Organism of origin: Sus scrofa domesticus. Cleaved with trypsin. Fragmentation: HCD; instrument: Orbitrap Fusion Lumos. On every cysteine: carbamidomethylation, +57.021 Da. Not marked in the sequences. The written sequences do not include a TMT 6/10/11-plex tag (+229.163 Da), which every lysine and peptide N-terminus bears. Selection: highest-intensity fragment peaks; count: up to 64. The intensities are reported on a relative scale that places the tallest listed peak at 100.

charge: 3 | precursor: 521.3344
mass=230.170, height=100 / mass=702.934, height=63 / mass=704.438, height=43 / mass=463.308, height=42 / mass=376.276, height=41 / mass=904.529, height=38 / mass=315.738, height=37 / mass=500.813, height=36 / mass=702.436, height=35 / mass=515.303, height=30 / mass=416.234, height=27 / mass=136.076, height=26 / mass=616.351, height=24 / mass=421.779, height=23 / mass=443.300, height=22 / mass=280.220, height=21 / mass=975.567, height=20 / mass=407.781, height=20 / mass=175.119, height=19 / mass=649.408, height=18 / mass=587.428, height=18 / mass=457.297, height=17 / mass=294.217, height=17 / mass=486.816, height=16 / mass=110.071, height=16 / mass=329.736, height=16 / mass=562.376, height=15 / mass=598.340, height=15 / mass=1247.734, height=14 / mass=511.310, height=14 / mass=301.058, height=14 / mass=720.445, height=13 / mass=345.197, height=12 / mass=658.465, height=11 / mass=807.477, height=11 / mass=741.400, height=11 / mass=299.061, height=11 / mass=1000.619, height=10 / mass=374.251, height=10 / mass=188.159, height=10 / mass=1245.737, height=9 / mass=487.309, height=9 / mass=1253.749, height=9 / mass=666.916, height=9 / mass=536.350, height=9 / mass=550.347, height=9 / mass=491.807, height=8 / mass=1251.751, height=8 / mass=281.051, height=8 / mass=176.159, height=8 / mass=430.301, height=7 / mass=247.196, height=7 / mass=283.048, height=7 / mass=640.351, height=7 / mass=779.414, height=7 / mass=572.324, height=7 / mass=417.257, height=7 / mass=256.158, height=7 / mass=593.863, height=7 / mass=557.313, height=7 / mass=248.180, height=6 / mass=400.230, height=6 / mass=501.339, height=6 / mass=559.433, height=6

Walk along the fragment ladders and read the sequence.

The precursor is at m/z 521.3344, its charge is 3+, and its neutral mass is 1560.981 Da.

y-ion series, C-terminus onward, starting at 19.018 (water plus a proton):
y1 376.276: +357.258 = K(+229.16)
y2 463.308: +87.032 = S
y3 562.376: +99.068 = V
y4 649.408: +87.032 = S
y5 720.445: +71.037 = A
y6 807.477: +87.032 = S
y7 904.529: +97.052 = P
y8 975.567: +71.038 = A
Delta mass, final y ion to intact peptide (MH+): 586.42 = K(+229.16) with the terminal +229.16

Start at 1.007 (a proton) and follow the b series from the N-terminus:
b1 587.428: +586.421 = K(+229.16) with the terminal +229.16
b2 658.465: +71.037 = A
b? 1000.619: +342.154 = an unresolved gap
Whole peptide (MH+, less water) minus the last b ion: 543.36 = an unresolved gap

KAPSASVSK, calculated mass 1560.981 Da, is the peptide that was matched.

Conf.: high, 99%
Marked peaks:
cleaved tag	230.17
y2	463.31
y1	376.28
y7	904.53
b6^2+	500.81
y5-H2O	702.44
b4^2+	421.78
y8	975.57
y4	649.41
b1	587.43
b5^2+	457.30
b1^2+	294.22
b2^2+	329.74
y3	562.38
y5	720.45
b2	658.47
y6	807.48
b6	1000.62
b7^2+	550.35
b6-H2O^2+	491.81
b8^2+	593.86
a1	559.43